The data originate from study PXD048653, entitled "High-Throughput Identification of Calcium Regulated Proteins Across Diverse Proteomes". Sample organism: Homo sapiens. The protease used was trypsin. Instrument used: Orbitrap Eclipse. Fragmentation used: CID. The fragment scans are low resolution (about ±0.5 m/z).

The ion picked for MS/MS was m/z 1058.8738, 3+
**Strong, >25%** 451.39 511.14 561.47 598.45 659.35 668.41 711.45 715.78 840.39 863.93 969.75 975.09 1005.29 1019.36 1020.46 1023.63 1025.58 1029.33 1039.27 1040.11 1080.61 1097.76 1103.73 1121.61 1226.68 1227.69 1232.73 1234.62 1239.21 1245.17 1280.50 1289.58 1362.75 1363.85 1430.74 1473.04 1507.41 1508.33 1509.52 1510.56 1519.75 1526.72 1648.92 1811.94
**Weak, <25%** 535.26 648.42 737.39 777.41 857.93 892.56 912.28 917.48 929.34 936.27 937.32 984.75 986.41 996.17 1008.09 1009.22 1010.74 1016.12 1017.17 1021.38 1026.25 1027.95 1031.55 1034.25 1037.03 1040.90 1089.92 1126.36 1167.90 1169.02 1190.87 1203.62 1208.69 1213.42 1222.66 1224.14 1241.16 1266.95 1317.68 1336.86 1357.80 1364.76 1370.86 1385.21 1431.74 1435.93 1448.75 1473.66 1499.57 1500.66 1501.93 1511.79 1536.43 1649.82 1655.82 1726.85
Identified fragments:
1362.75,b21^2
1232.73,b19^2
1289.58,b20^2
598.45,y2
1226.68,y7
711.45,y3
1234.62,b9
451.39,y1
1020.46,b7
1811.94,b14
975.09,b15^2
1648.92,b13
1519.75,b12
1097.76,y6
1103.73,b17^2
1227.69,y7+i
840.39,y4
969.75,y5
1526.72,y9
1121.61,b8
863.93,y11^2
1430.74,b11-H2O
648.42,b4
1649.82,b13+i
1448.75,b11
1726.85,y11
1208.69,y7-H2O
1317.68,b10-H2O
1431.74,b11-H2O+i
1385.21,y21^2
777.41,b5
1655.82,y10
1021.38,b7+i
Peptide call: (+304.21)-TNGAENETLTLAEYHEQEEIFK(+304.21)
Match probability: 99%
Other contenders: none close
Mods: a TMTpro tag on the N-terminus and a TMTpro tag on K22 | Monoisotopic mass: 3173.6014 Da | Intensity explained: 41% | Bonds covered: 17 of 21 | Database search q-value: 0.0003